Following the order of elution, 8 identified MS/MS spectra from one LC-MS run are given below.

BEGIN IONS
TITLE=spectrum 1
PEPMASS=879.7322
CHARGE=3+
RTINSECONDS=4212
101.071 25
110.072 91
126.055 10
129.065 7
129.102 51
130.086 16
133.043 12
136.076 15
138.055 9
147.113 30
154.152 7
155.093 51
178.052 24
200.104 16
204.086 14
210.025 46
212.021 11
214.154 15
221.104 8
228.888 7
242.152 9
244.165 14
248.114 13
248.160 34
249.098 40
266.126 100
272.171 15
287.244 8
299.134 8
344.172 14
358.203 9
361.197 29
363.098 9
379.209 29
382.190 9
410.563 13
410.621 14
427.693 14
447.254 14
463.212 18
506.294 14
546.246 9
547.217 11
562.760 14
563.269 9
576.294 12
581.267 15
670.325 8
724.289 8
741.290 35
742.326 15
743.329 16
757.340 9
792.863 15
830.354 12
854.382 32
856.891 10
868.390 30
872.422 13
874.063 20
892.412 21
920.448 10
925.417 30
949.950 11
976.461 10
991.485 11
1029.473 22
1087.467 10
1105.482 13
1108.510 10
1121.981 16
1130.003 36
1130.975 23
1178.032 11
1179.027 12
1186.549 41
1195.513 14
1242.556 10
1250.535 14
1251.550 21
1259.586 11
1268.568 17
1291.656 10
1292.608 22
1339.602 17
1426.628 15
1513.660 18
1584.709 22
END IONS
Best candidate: HQISDC[Carbamidomethyl]IAQASSAYEERDEAQTK (0.99)
Monoisotopic mass: 2636.1773 Da
Explained intensity: 62%
Order taken from the database: H1-Q2, S4-D5, Y14-E15, E16-D18, A20-Q21
Peak identities: 266.126 = b2 | 110.072 = immonium H | 129.102 = y1-H2O | 1186.549 = y21^2 | 249.098 = b2-NH3 | 1130.003 = y20^2 | 741.290 = b6 | 248.160 = y2 | 854.382 = b7 | 925.417 = b8 | 147.113 = y1 | 379.209 = b3 | 361.197 = b3-H2O | 101.071 = immonium Q | 1584.709 = y14 | 892.412 = y16^2 | 1251.550 = y10-NH3 | 874.063 = precursor-NH3^3 | 463.212 = b8^2 | 1513.660 = y13 | 1268.568 = y10 | 1339.602 = y11 | 200.104 = internal AQ | 130.086 = y1-NH3 | 214.154 = internal QI-CO | 792.863 = y14^2 | 1426.628 = y12 | 136.076 = immonium Y | 581.267 = b5 | 1195.513 = b21^2 | 562.760 = b10^2 | 447.254 = y4 | 427.693 = b7^2 | 248.114 = b2-H2O | 133.043 = immonium C(cam) | 576.294 = y5 | 1178.032 = y21-NH3^2 | 976.461 = y8 | 1087.467 = b19-NH3^2 | 856.891 = y15^2 | 757.340 = y13^2 | 358.203 = y3-H2O | 363.098 = internal SDC[Carbamidomethyl] | 242.152 = internal QI

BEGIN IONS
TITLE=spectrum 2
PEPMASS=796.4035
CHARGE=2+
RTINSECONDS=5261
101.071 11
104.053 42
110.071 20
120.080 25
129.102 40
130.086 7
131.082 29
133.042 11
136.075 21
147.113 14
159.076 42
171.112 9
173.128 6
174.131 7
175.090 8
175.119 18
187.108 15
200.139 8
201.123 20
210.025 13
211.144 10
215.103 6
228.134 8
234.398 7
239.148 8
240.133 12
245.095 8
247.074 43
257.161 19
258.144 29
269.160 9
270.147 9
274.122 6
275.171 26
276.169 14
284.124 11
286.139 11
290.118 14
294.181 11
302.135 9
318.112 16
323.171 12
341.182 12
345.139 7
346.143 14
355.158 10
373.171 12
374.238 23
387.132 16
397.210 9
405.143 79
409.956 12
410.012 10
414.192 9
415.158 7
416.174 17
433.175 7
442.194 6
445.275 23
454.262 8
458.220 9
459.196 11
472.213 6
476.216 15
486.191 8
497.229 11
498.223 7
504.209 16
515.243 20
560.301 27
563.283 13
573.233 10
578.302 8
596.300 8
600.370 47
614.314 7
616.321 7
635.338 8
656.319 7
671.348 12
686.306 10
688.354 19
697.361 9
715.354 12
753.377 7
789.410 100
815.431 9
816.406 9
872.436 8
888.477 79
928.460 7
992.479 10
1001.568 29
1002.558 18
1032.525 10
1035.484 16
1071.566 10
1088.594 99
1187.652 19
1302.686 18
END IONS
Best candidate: SAMDVSLVTQDAVQK (0.99)
Monoisotopic mass: 1590.7923 Da
Explained intensity: 63%
Order taken from the database: S1-A2
Peak identities: 789.410 = y7 | 1088.594 = y10 | 405.143 = b4 | 888.477 = y8 | 247.074 = internal MD | 159.076 = b2 | 104.053 = immonium M | 129.102 = y1-H2O | 258.144 = y2-NH3 | 1001.568 = y9 | 131.082 = a2 | 560.301 = y5 | 275.171 = y2 | 374.238 = y3 | 445.275 = y4 | 201.123 = internal SL | 257.161 = y2-H2O | 1187.652 = y11 | 688.354 = y6 | 1302.686 = y12 | 416.174 = internal TQDA | 504.209 = b5 | 318.112 = internal AMD | 387.132 = b4-H2O | 476.216 = a5 | 187.108 = internal VS | 147.113 = y1 | 290.118 = b3 | 346.143 = internal MDV | 101.071 = immonium Q | 284.124 = internal DVS-H2O | 286.139 = internal DAV | 686.306 = b7-H2O | 1071.566 = y10-NH3 | 573.233 = b6-H2O | 302.135 = internal DVS | 171.112 = internal AV | 200.139 = internal VQ-CO | 228.134 = internal VQ | 130.086 = y1-NH3 | 433.175 = internal MDVS | 345.139 = internal TQD | 173.128 = internal SL-CO | 215.103 = internal DV

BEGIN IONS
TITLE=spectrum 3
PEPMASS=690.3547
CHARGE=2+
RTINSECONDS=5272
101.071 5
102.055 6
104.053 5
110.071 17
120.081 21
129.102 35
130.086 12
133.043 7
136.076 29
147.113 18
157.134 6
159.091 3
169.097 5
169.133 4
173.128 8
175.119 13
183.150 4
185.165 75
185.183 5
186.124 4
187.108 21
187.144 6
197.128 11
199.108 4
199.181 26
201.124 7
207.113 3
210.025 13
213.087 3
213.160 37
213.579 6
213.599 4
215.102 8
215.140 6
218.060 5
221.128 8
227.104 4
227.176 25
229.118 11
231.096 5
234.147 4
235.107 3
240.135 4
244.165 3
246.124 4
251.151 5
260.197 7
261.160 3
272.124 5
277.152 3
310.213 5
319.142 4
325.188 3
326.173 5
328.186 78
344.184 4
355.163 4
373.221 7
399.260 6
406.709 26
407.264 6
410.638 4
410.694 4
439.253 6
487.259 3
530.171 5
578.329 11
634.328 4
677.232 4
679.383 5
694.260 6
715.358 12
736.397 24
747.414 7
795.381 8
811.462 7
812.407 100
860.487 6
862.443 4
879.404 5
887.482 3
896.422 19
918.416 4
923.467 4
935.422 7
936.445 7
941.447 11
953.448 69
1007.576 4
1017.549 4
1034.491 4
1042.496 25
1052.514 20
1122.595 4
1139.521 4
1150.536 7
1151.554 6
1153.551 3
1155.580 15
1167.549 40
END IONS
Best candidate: VLDVGC[Carbamidomethyl]GTGNFIK (0.99)
Monoisotopic mass: 1378.6915 Da
Explained intensity: 42%
Order taken from the database: V1-L2, G9-N10
Peak identities: 328.186 = b3 | 185.165 = a2 | 953.448 = y9 | 1167.549 = y11 | 213.160 = b2 | 129.102 = y1-H2O | 736.397 = y7 | 120.081 = immonium F | 1052.514 = y10 | 896.422 = y8 | 147.113 = y1 | 130.086 = y1-NH3 | 578.329 = y5 | 260.197 = y2 | 133.043 = immonium C(cam) | 407.264 = y3 | 679.383 = y6 | 272.124 = internal DVG | 879.404 = y8-NH3 | 319.142 = internal GNF

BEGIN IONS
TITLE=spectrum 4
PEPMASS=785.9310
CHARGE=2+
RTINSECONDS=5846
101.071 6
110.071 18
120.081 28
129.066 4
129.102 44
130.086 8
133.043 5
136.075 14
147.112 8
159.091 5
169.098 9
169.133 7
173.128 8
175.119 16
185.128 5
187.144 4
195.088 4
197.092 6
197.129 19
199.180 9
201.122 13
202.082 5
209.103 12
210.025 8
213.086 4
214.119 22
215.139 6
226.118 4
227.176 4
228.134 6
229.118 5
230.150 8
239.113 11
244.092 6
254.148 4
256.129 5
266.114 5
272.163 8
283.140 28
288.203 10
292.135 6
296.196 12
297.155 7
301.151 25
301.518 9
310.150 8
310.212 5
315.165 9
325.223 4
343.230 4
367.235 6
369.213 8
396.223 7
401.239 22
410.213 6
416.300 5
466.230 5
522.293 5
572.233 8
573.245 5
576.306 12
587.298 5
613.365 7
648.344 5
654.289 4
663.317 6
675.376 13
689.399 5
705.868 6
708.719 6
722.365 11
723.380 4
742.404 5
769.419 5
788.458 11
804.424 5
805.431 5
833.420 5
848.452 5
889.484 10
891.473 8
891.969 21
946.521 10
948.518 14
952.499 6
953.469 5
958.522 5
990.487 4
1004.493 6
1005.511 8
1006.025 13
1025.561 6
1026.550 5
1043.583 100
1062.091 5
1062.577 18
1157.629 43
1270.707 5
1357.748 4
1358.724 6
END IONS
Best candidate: VNSINPGTIVSNISR (0.99)
Monoisotopic mass: 1569.8475 Da
Explained intensity: 37%
Order taken from the database: V1-N2, G7-T8, S11-S14
Peak identities: 1043.583 = y10 | 1157.629 = y11 | 283.140 = b3-H2O | 301.151 = b3 | 401.239 = internal TIVS | 214.119 = b2 | 175.119 = y1 | 675.376 = y6 | 576.306 = y5 | 788.458 = y7 | 946.521 = y9 | 315.165 = internal NSI | 369.213 = internal PGTI | 396.223 = b4-H2O | 297.155 = internal NSI-H2O | 1025.561 = y10-H2O | 197.092 = b2-NH3 | 1026.550 = y10-NH3 | 522.293 = y10^2 | 256.129 = internal PGT | 1270.707 = y12 | 1357.748 = y13

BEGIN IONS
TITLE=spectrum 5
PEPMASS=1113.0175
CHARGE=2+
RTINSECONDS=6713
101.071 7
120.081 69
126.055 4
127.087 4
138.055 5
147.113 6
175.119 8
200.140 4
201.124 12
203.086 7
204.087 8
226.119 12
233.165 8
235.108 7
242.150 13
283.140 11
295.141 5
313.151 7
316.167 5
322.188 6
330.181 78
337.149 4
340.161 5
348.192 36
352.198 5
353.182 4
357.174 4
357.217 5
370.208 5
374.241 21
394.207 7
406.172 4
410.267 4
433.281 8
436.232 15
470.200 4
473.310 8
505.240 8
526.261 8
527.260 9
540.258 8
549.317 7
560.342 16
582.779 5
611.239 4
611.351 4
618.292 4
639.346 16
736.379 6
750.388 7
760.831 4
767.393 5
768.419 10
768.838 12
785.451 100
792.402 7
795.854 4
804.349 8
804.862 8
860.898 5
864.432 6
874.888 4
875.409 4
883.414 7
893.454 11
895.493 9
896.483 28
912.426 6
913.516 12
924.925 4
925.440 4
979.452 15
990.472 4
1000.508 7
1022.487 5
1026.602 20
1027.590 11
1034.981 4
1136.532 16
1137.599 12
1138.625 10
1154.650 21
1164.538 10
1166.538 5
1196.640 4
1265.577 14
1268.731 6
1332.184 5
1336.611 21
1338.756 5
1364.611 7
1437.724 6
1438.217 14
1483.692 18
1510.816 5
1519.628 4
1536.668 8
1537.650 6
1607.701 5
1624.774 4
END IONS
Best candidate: AMLSGPGQFAENETNEINFR (0.99)
Monoisotopic mass: 2224.0219 Da
Explained intensity: 23%
Order taken from the database: A1-M2, S4-G5, P6-Q8, N15-E16
Peak identities: 120.081 = immonium F | 1336.611 = y11 | 1483.692 = y12 | 1136.532 = y9 | 436.232 = y3 | 1265.577 = y10 | 283.140 = internal PGQ | 893.454 = y7 | 175.119 = y1 | 792.402 = y6 | 101.071 = immonium Q | 203.086 = b2 | 883.414 = y15^2 | 549.317 = y4 | 322.188 = y2 | 340.161 = internal GPGQ | 1022.487 = y8 | 316.167 = b3

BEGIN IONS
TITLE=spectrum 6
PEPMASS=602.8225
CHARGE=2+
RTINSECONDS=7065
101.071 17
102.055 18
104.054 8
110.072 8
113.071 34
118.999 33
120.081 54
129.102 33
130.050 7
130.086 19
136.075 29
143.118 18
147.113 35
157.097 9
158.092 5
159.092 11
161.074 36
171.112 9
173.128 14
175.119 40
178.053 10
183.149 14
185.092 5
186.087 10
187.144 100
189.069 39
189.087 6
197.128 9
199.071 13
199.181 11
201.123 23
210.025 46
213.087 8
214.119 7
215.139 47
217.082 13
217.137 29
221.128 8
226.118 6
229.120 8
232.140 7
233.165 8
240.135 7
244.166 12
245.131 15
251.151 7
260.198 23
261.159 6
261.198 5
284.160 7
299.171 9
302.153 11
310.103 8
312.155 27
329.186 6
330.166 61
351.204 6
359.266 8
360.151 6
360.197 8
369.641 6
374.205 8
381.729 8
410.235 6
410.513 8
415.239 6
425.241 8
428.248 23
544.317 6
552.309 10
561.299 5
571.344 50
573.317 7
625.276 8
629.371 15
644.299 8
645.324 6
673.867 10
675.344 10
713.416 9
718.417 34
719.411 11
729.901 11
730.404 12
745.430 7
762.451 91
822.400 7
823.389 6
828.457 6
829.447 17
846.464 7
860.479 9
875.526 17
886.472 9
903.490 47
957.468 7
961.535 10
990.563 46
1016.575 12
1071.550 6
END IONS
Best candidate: GMLGQFPDVLK (0.99)
Monoisotopic mass: 1203.6322 Da
Explained intensity: 30%
Order taken from the database: G1-M2, P7-D8
Peak identities: 120.081 = immonium F | 571.344 = y5 | 903.490 = y8 | 189.069 = b2 | 161.074 = a2 | 147.113 = y1 | 718.417 = y6 | 129.102 = y1-H2O | 312.155 = internal PDV | 260.198 = y2 | 130.086 = y1-NH3 | 829.447 = y7-NH3 | 101.071 = immonium Q | 1016.575 = y9 | 302.153 = b3 | 299.171 = internal LGQ | 886.472 = y8-NH3 | 359.266 = y3 | 425.241 = internal PDVL | 104.054 = immonium M | 846.464 = y7 | 828.457 = y7-H2O
Further peaks fit a co-eluting peptide: TLDLPIYITR [z=2] - 175.119 = y1 | 215.139 = b2 | 330.166 = b3 | 552.309 = y4 | 762.451 = y6 | 990.563 = y8

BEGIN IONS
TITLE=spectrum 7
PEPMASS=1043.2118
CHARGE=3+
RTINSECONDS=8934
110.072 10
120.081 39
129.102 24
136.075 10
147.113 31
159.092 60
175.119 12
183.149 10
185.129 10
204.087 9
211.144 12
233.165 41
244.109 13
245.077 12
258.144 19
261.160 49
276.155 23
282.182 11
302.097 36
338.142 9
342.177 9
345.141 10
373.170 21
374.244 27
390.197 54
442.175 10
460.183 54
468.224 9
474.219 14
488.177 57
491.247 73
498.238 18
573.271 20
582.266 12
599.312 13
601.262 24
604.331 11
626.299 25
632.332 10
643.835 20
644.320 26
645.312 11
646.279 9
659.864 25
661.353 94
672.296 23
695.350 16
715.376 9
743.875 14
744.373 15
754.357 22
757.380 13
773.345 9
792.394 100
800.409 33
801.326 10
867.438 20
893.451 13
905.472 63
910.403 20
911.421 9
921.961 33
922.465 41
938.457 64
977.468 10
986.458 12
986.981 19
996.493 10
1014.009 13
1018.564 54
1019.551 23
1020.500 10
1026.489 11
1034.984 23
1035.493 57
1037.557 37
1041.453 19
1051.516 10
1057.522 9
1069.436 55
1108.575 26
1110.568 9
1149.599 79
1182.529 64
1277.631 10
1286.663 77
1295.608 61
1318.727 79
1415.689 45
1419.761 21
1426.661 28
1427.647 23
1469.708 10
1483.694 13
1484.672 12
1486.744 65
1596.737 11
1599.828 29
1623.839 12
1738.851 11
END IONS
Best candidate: FLLANGASQSLSTVDGFTPLAVALQQGHER (0.90)
Monoisotopic mass: 3126.6098 Da
Explained intensity: 23%
Order taken from the database: F1-L2, A4-D15, G16-F17, P19-L20, V22-A23, G27-E29
Peak identities: 1318.727 = y12 | 1486.744 = b15-H2O | 261.160 = b2 | 233.165 = a2 | 120.081 = immonium F | 1037.557 = y9 | 374.244 = b3 | 1108.575 = y10 | 659.864 = y12^2 | 626.299 = y5 | 1019.551 = y9-H2O | 754.357 = y6 | 1419.761 = y13 | 373.170 = internal TVDG | 867.438 = y7 | 498.238 = y4 | 757.380 = b8-NH3 | 599.312 = b6-NH3 | 175.119 = y1 | 1623.839 = y15 | 282.182 = internal PLA | 110.072 = immonium H
Further peaks fit a co-eluting peptide: DEGWLAEHMLIMGLTNEK [z=2] - 147.113 = y1 | 245.077 = b2 | 276.155 = y2 | 302.097 = b3 | 390.197 = y3 | 488.177 = b4 | 491.247 = y4 | 601.262 = b5 | 604.331 = y5 | 661.353 = y6 | 672.296 = b6 | 792.394 = y7 | 905.472 = y8 | 1018.564 = y9 | 1069.436 = b9 | 1149.599 = y10 | 1182.529 = b10 | 1286.663 = y11 | 1295.608 = b11 | 1599.828 = y14

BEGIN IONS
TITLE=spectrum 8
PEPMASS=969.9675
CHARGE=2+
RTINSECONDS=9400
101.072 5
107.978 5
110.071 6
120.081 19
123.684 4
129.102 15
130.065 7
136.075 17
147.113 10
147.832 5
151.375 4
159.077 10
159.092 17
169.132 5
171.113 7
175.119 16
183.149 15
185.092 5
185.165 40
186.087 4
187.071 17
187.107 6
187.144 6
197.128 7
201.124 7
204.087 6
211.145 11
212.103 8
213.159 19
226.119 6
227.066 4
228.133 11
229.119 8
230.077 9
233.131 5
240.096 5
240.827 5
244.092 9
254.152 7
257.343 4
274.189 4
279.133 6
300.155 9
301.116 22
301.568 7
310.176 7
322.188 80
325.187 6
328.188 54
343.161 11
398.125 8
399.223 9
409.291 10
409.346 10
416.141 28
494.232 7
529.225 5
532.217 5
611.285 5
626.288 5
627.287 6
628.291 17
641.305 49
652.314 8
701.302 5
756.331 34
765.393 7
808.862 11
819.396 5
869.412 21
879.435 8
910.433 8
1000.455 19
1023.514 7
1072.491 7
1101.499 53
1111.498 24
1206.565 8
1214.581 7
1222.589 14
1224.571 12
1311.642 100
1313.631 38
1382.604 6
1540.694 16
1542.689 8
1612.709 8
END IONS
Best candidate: VLDAGGDPITMIDFGDFR (0.99)
Monoisotopic mass: 1937.9193 Da
Explained intensity: 58%
Order taken from the database: V1-L2, G5-D7, G15-D16
Peak identities: 1311.642 = y11 | 322.188 = y2 | 328.188 = b3 | 1101.499 = y9 | 641.305 = y5 | 185.165 = a2 | 756.331 = y6 | 301.116 = internal DAGG | 869.412 = y7 | 120.081 = immonium F | 213.159 = b2 | 1000.455 = y8 | 628.291 = b7 | 187.071 = internal DA | 1540.694 = y14 | 175.119 = y1 | 183.149 = internal PI-CO | 211.145 = internal PI | 159.077 = internal DA-CO | 399.223 = b4 | 300.155 = internal LDA | 244.092 = internal DAG | 230.077 = internal GGD | 229.119 = internal LD | 1214.581 = y10 | 494.232 = y4 | 310.176 = b3-H2O | 201.124 = internal LD-CO | 186.087 = internal AGG

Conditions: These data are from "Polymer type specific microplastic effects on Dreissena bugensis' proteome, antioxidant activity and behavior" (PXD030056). The biological material was derived from Dreissena rostriformis bugensis. Protease: trypsin. Source instrument: Q Exactive HF-X.